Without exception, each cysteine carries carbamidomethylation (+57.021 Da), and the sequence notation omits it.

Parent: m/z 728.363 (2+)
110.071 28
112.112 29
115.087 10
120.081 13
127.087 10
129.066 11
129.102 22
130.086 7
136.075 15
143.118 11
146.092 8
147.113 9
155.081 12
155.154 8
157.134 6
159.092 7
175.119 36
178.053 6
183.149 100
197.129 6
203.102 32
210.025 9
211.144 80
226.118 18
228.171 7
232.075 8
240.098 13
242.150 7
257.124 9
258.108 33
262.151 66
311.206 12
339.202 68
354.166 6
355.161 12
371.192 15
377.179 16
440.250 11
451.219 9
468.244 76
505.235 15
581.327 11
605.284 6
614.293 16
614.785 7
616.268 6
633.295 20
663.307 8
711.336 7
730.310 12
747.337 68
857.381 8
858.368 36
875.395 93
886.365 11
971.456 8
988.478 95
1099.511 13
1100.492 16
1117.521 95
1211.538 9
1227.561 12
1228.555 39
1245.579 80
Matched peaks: {"a1+": 112.112, "y1+": 175.119, "a2+": 183.149, "b2+": 211.144, "QE-H2O internal": 240.098, "LQ internal": 242.150, "QQ internal": 257.124, "QE internal": 258.108, "y2+": 262.151, "a3+": 311.206, "b3+": 339.202, "QEL internal": 371.192, "y3+": 377.179, "a4+": 440.250, "b4-NH3+": 451.219, "b4+": 468.244, "y4+": 505.235, "b5+": 581.327, "y10-H2O++": 614.293, "y10-NH3++": 614.785, "y5-NH3+": 616.268, "y5+": 633.295, "y6-NH3+": 730.310, "y6+": 747.337, "y7-H2O+": 857.381, "y7-NH3+": 858.368, "y7+": 875.395, "y8-NH3+": 971.456, "y8+": 988.478, "y9-H2O+": 1099.511, "y9-NH3+": 1100.492, "y9+": 1117.521, "y10-H2O+": 1227.561, "y10-NH3+": 1228.555, "y10+": 1245.579}
Peptide call: [Delta:H(2)C(2)]-LAQELQNQQDSR (prob. 0.85)
Modifications: an acetaldehyde adduct on the N-terminus | Explained intensity: 79% | Cleavages seen: 10 of 11 | Precursor neutral mass: 1454.711 Da | Order taken from the database: L1-A2

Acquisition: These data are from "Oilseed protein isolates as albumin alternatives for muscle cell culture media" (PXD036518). Experimental condition: organism: Brassica napus; material: rapeseed protein isolate; extract: alkaline extraction, acid precipitation, soluble at pH 7.2, ultrafiltration 3 kDa. enzyme=trypsin. Instrument: Orbitrap Exploris 480, HCD.